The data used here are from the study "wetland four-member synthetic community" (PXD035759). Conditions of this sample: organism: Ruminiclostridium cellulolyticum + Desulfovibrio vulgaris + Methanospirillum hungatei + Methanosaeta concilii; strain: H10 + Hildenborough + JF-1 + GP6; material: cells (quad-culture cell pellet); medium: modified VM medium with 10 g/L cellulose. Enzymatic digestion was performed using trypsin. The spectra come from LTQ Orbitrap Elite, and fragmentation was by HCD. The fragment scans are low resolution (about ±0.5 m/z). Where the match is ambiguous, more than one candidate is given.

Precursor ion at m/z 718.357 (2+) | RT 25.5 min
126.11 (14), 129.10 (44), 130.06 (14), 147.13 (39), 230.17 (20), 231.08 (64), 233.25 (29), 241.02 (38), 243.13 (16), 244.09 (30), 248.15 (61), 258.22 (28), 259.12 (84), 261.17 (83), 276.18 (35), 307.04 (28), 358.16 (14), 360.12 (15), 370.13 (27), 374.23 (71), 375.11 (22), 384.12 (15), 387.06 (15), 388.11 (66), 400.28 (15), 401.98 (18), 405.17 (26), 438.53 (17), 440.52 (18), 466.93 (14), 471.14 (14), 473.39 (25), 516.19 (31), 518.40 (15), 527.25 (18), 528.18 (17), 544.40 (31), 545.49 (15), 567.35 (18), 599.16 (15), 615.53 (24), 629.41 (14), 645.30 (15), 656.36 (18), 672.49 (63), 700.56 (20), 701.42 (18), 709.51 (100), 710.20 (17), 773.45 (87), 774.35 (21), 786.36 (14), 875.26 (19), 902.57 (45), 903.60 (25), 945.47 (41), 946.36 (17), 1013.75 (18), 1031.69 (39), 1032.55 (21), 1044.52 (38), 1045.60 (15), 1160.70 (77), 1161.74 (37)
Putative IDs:
1) QFEEETGAAVLNK (99%)
PTMs: none | Intensity explained: 68% | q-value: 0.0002 | Observed mass: 1434.699 Da
Ion assignments:
126.11 14 n/a
129.10 44 y1-H2O+
130.06 14 n/a
147.13 39 y1+
230.17 20 n/a
231.08 64 n/a
233.25 29 n/a
241.02 38 n/a
243.13 16 y2-H2O+
244.09 30 n/a
248.15 61 a2+
258.22 28 b2-H2O+
259.12 84 b2-NH3+
261.17 83 y2+
276.18 35 b2+
307.04 28 n/a
358.16 14 n/a
360.12 15 n/a
370.13 27 n/a
374.23 71 y3+
375.11 22 y3+ 13C
384.12 15 n/a
387.06 15 n/a
388.11 66 b3-NH3+
400.28 15 n/a
401.98 18 n/a
405.17 26 b3+
438.53 17 n/a
440.52 18 n/a
466.93 14 n/a
471.14 14 n/a
473.39 25 y4+
516.19 31 b4-H2O+ or y10++
518.40 15 n/a
527.25 18 n/a
528.18 17 n/a
544.40 31 y5+
545.49 15 y5+ 13C
567.35 18 n/a
599.16 15 n/a
615.53 24 y6+
629.41 14 n/a
645.30 15 b5-H2O+
656.36 18 n/a
672.49 63 y7+
700.56 20 n/a
701.42 18 n/a
709.51 100 precursor-H2O++
710.20 17 n/a
773.45 87 y8+
774.35 21 y8+ 13C
786.36 14 n/a
875.26 19 n/a
902.57 45 y9+
903.60 25 y9+ 13C
945.47 41 b9-H2O+
946.36 17 b9-H2O+ 13C
1013.75 18 n/a
1031.69 39 y10+
1032.55 21 y10+ 13C
1044.52 38 b10-H2O+
1045.60 15 b10-H2O+ 13C
1160.70 77 y11+
1161.74 37 y11+ 13C